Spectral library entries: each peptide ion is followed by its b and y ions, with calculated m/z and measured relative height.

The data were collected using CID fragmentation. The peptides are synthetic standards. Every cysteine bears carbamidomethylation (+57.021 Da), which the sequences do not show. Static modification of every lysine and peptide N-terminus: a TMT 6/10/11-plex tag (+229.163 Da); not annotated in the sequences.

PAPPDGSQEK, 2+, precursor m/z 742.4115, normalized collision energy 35
picco 327.2230 int. 0.021 = b1
picco 376.2757 int. 0.126 = y1
picco 398.2601 int. 0.495 = b2
picco 495.3128 int. 0.053 = b3
picco 505.3183 int. 0.053 = y2
picco 543.7851 int. 0.189 = y8^2
picco 633.3769 int. 0.053 = y3
picco 707.3926 int. 0.811 = b5
picco 720.4089 int. 0.137 = y4
picco 764.4140 int. 0.021 = b6
picco 777.4304 int. 1.000 = y5
picco 892.4573 int. 0.126 = y6
picco 979.5046 int. 0.021 = b8
picco 989.5101 int. 0.116 = y7
picco 1086.5629 int. 0.821 = y8
picco 1108.5472 int. 0.084 = b9
picco 1157.6000 int. 0.053 = y9

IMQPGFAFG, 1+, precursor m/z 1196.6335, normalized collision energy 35
picco 343.2543 int. 0.050 = b1
picco 474.2948 int. 0.230 = b2
picco 595.2875 int. 0.240 = y6
picco 602.3533 int. 1.000 = b3
picco 699.4061 int. 0.020 = b4
picco 723.3461 int. 0.040 = y7
picco 756.4276 int. 0.110 = b5
picco 854.3865 int. 0.020 = y8
picco 903.4960 int. 0.540 = b6
picco 974.5331 int. 0.740 = b7
picco 1121.6016 int. 0.620 = b8

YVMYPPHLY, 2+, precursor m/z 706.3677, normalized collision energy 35
picco 295.1652 int. 0.010 = y2
picco 393.2336 int. 0.030 = b1
picco 432.2242 int. 0.030 = y3
picco 492.3019 int. 0.020 = b2
picco 529.2769 int. 0.030 = y4
picco 559.2888 int. 1.000 = b7^2
picco 615.8307 int. 0.740 = b8^2
picco 623.3424 int. 0.090 = b3
picco 626.3297 int. 0.230 = y5
picco 786.4058 int. 0.430 = b4
picco 789.3930 int. 0.020 = y6
picco 883.4586 int. 0.050 = b5
picco 920.4335 int. 0.010 = y7
picco 1019.5019 int. 0.010 = y8
picco 1117.5702 int. 0.060 = b7

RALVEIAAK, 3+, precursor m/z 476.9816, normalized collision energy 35
picco 229.1579 int. 0.030 = b2^2
picco 285.6999 int. 0.030 = b3^2
picco 335.2341 int. 0.070 = b4^2
picco 376.2757 int. 0.240 = y1
picco 386.2713 int. 0.120 = b1
picco 399.7554 int. 1.000 = b5^2
picco 447.3128 int. 0.470 = y2
picco 456.2974 int. 0.230 = b6^2
picco 457.3084 int. 0.360 = b2
picco 491.8160 int. 0.190 = b7^2
picco 518.3500 int. 0.440 = y3
picco 527.3345 int. 0.120 = b8^2
picco 631.4340 int. 0.200 = y4
picco 669.4609 int. 0.030 = b4
picco 760.4766 int. 0.040 = y5
picco 798.5035 int. 0.090 = b5
picco 911.5876 int. 0.030 = b6
picco 982.6247 int. 0.010 = b7

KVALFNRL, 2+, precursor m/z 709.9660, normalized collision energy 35
picco 288.2030 int. 0.010 = y2
picco 402.2459 int. 0.030 = y3
picco 435.8125 int. 0.110 = b4^2
picco 509.3467 int. 0.100 = b5^2
picco 549.3143 int. 0.070 = y4
picco 566.3682 int. 0.150 = b6^2
picco 587.4281 int. 0.290 = b1
picco 644.4187 int. 1.000 = b7^2
picco 662.3984 int. 0.160 = y5
picco 686.4965 int. 0.120 = b2
picco 733.4355 int. 0.100 = y6
picco 757.5336 int. 0.100 = b3
picco 832.5040 int. 0.170 = y7
picco 870.6177 int. 0.100 = b4
picco 1017.6861 int. 0.070 = b5
picco 1131.7290 int. 0.070 = b6

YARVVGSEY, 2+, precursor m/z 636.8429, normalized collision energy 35
picco 182.0812 int. 0.020 = y1
picco 311.1237 int. 0.110 = y2
picco 360.2237 int. 0.040 = b4^2
picco 393.2336 int. 0.090 = b1
picco 398.1558 int. 0.010 = y3
picco 409.7579 int. 0.110 = b5^2
picco 438.2687 int. 0.060 = b6^2
picco 455.1772 int. 0.050 = y4
picco 464.2707 int. 0.070 = b2
picco 481.7847 int. 0.180 = b7^2
picco 546.3060 int. 1.000 = b8^2
picco 554.2457 int. 0.110 = y5
picco 620.3718 int. 0.090 = b3
picco 653.3141 int. 0.020 = y6
picco 719.4402 int. 0.030 = b4
picco 809.4152 int. 0.030 = y7
picco 818.5086 int. 0.040 = b5
picco 875.5300 int. 0.050 = b6
picco 880.4523 int. 0.170 = y8
picco 962.5621 int. 0.030 = b7
picco 1091.6046 int. 0.040 = b8

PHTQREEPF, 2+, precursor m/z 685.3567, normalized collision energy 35
picco 263.1390 int. 0.090 = y2
picco 347.1977 int. 0.010 = b4^2
picco 425.2483 int. 0.080 = b5^2
picco 464.2819 int. 0.070 = b2
picco 489.7696 int. 0.210 = b6^2
picco 521.2242 int. 0.030 = y4
picco 554.2908 int. 1.000 = b7^2
picco 565.3296 int. 0.030 = b3
picco 602.8173 int. 0.080 = b8^2
picco 677.3253 int. 0.040 = y5
picco 693.3881 int. 0.040 = b4
picco 805.3839 int. 0.030 = y6
picco 849.4893 int. 0.010 = b5
picco 906.4316 int. 0.090 = y7
picco 978.5319 int. 0.020 = b6
picco 1043.4905 int. 0.040 = y8
picco 1107.5745 int. 0.100 = b7

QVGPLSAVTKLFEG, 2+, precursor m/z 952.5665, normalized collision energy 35
picco 358.2288 int. 0.220 = b1
picco 457.2972 int. 0.130 = b2
picco 465.2344 int. 0.020 = y4
picco 511.8078 int. 0.020 = y7^2
picco 514.3187 int. 0.160 = b3
picco 547.3264 int. 0.010 = y8^2
picco 611.3714 int. 0.040 = b4
picco 647.3844 int. 0.030 = y10^2
picco 695.9108 int. 0.040 = y11^2
picco 720.4529 int. 0.320 = b10^2
picco 724.4555 int. 0.130 = b5
picco 773.9557 int. 0.230 = y13^2
picco 776.9950 int. 0.520 = b11^2
picco 811.4875 int. 0.110 = b6
picco 822.4922 int. 0.170 = y5
picco 850.5292 int. 0.480 = b12^2
picco 882.5247 int. 0.100 = b7
picco 915.0505 int. 1.000 = b13^2
picco 923.5400 int. 0.930 = y6
picco 981.5930 int. 0.090 = b8
picco 1022.6083 int. 0.130 = y7
picco 1082.6407 int. 0.070 = b9
picco 1093.6455 int. 0.080 = y8
picco 1180.6775 int. 0.160 = y9
picco 1293.7616 int. 0.030 = y10
picco 1390.8143 int. 0.180 = y11
picco 1447.8358 int. 0.290 = y12
picco 1546.9042 int. 0.180 = y13

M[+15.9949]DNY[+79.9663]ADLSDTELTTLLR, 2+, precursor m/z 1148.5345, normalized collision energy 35
picco 377.2056 int. 0.210 = b1
picco 401.2871 int. 0.030 = y3
picco 473.7820 int. 0.060 = y8^2
picco 492.2325 int. 0.170 = b2
picco 502.3347 int. 0.120 = y4
picco 531.2955 int. 0.010 = y9^2
picco 603.3824 int. 0.150 = y5
picco 606.2755 int. 0.060 = b3
picco 631.3535 int. 0.020 = y11^2
picco 716.4665 int. 0.280 = y6
picco 724.3856 int. 0.020 = y13^2
picco 845.5091 int. 0.090 = y7
picco 849.3051 int. 0.030 = b4
picco 920.3422 int. 0.130 = b5
picco 946.5568 int. 1.000 = y8
picco 960.4354 int. 0.020 = y16^2
picco 1035.3691 int. 0.730 = b6
picco 1061.5837 int. 0.230 = y9
picco 1235.4852 int. 0.070 = b8
picco 1261.6998 int. 0.960 = y11
picco 1350.5122 int. 0.410 = b9
picco 1376.7268 int. 0.120 = y12
picco 1447.7639 int. 0.140 = y13
picco 1451.5599 int. 0.040 = b10
picco 1580.6025 int. 0.100 = b11
picco 1690.7936 int. 0.060 = y14
picco 1693.6865 int. 0.070 = b12
picco 1794.7343 int. 0.010 = b13
picco 1804.8364 int. 0.270 = y15
picco 1895.7820 int. 0.010 = b14
picco 1919.8634 int. 0.070 = y16

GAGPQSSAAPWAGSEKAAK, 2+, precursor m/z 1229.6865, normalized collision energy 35
picco 358.2288 int. 0.020 = b2
picco 376.2757 int. 0.020 = y1
picco 415.2502 int. 0.030 = b3
picco 447.3128 int. 0.030 = y2
picco 518.3500 int. 0.020 = y3
picco 640.3616 int. 0.050 = b5
picco 727.3936 int. 0.070 = b6
picco 751.9402 int. 0.070 = y10^2
picco 787.4587 int. 0.010 = y11^2
picco 814.4257 int. 0.110 = b7
picco 875.6078 int. 0.140 = y4
picco 885.4628 int. 0.280 = b8
picco 910.0093 int. 0.060 = y14^2
picco 956.4999 int. 0.600 = b9
picco 971.0151 int. 0.050 = b16^2
picco 1004.6505 int. 0.030 = y5
picco 1006.5337 int. 0.090 = b17^2
picco 1022.5650 int. 0.110 = y16^2
picco 1042.0522 int. 0.160 = b18^2
picco 1051.0758 int. 0.290 = y17^2
picco 1086.5944 int. 0.030 = y18^2
picco 1091.6825 int. 0.050 = y6
picco 1148.7040 int. 0.190 = y7
picco 1219.7411 int. 0.090 = y8
picco 1239.6320 int. 0.040 = b11
picco 1310.6691 int. 0.100 = b12
picco 1367.6906 int. 0.040 = b13
picco 1405.8203 int. 0.050 = y9
picco 1454.7225 int. 0.030 = b14
picco 1502.8732 int. 1.000 = y10
picco 1573.9103 int. 0.230 = y11
picco 1583.7651 int. 0.090 = b15
picco 1644.9474 int. 0.090 = y12
picco 1731.9794 int. 0.070 = y13
picco 1819.0115 int. 0.060 = y14
picco 1941.0231 int. 0.020 = b16

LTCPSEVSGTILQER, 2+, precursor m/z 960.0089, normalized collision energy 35
picco 343.2543 int. 0.280 = b1
picco 444.3019 int. 0.240 = b2
picco 788.8854 int. 0.080 = y14^2
picco 903.4894 int. 0.320 = y8
picco 917.4600 int. 0.440 = b6
picco 1002.5579 int. 0.320 = y9
picco 1016.5284 int. 0.240 = b7
picco 1103.5604 int. 0.120 = b8
picco 1131.6005 int. 0.080 = y10
picco 1160.5819 int. 0.040 = b9
picco 1218.6324 int. 0.120 = y11
picco 1261.6295 int. 0.120 = b10
picco 1315.6852 int. 1.000 = y12
picco 1374.7136 int. 0.120 = b11
picco 1475.7158 int. 0.360 = y13
picco 1487.7977 int. 0.120 = b12
picco 1576.7635 int. 0.560 = y14
picco 1615.8563 int. 0.040 = b13
picco 1744.8989 int. 0.200 = b14